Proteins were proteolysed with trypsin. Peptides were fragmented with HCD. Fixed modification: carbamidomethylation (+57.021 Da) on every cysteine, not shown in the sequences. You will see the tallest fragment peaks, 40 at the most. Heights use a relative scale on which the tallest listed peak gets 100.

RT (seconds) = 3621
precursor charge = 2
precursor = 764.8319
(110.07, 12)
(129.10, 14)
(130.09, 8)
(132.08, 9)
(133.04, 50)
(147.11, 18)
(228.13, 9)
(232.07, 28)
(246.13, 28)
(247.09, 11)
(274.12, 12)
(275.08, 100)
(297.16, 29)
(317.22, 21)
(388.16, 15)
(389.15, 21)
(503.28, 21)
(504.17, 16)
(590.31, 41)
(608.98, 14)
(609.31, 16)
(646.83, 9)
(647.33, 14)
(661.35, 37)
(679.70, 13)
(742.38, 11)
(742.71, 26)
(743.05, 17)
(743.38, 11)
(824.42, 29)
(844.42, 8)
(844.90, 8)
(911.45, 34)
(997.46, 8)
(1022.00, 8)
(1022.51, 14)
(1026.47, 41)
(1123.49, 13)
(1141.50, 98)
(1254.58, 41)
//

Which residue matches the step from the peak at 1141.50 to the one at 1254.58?
Here the gap is 113.08, a match for leucine or isoleucine (L/I) with its residue mass of 113.08.

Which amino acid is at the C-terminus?
Lysine, K.

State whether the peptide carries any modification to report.
Yes. Modification(s): carbamylation on the N-terminus.

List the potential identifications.
[+43.0058]-ACLDDSYASGEGLK [99%]

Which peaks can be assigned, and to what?
129.10 y1-H2O, 130.09 y1-NH3, 133.04 imm. C(cam), 147.11 y1, 246.13 CL-CO internal, 247.09 a2, 274.12 CL internal, 275.08 b2, 317.22 y3, 388.16 b3, 389.15 CLD internal, 503.28 y5, 504.17 CLDD internal, 590.31 y6, 661.35 y7, 824.42 y8, 911.45 y9, 1026.47 y10, 1123.49 y11-H2O, 1141.50 y11, 1254.58 y12

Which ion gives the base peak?
Ion: b2. m/z: 275.08. Corresponds to the first 2 residues (AC), charge 1+.

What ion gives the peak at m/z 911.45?
That's y9 at m/z 911.45, in other words the last 9 residues (SYASGEGLK), charge 1+.